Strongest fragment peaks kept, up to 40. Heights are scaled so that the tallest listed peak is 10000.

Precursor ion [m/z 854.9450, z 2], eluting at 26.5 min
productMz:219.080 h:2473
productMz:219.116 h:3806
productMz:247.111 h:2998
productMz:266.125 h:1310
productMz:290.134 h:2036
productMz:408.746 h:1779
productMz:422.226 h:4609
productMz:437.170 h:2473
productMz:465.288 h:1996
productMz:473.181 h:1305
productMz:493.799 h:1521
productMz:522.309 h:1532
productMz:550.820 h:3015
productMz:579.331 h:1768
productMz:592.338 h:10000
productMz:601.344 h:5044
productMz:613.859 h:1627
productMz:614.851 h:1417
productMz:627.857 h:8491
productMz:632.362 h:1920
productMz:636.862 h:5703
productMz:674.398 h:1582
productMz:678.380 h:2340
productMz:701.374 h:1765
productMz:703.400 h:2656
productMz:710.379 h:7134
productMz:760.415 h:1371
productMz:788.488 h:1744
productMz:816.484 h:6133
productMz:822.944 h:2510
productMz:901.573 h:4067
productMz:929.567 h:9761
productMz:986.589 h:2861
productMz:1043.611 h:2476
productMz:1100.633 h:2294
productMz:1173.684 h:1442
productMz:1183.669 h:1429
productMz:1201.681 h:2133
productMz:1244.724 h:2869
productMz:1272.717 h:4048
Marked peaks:
internal-AM[+15.9949] 219.08
internal-M[+15.9949]V-CO 219.12
internal-M[+15.9949]V 247.11
b3 266.13
y3 290.13
b4 422.23
y4 437.17
b9^2 465.29
b10^2 493.80
b11^2 522.31
b12^2 550.82
b13-H2O^2 592.34
b13^2 601.34
b14-H2O^2 627.86
b6 632.36
b14^2 636.86
b15-H2O^2 701.37
b7 703.40
b15^2 710.38
a8 788.49
b8 816.48
parent-CH4SO^2 822.94
a9 901.57
b9 929.57
b10 986.59
b11 1043.61
b12 1100.63
a13 1173.68
b13-H2O 1183.67
b13 1201.68
a14 1244.72
b14 1272.72
Sequences that fit:
1. AGHRPIALIGGGTAM[+15.9949]VGD - 0.99
Modifications: oxidation on M15
Formula: C72H121N23O23S
Monoisotopic mass: 1707.8726 Da
Bond coverage: 12 of 17
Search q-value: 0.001
From protein: Tyrosine--tRNA ligase (tyrS, A3DDC9)
Residues: 62-79
Taxon: Acetivibrio thermocellus
Neutral mass: 1707.875 Da
Specificity: one end was not made by the enzyme

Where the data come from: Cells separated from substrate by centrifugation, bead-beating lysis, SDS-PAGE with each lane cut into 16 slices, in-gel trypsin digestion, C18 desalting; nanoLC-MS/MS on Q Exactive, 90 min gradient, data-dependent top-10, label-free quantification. Experimental condition: organism: SEM1b microbial consortium (Ruminiclostridium thermocellum, Coprothermobacter proteolyticus, Methanothermobacter thermautotrophicus and others); material: cells from culture; medium: spruce cellulose medium; time: 23 h. Enzyme: trypsin. Instrument = Q Exactive; fragmentation = HCD.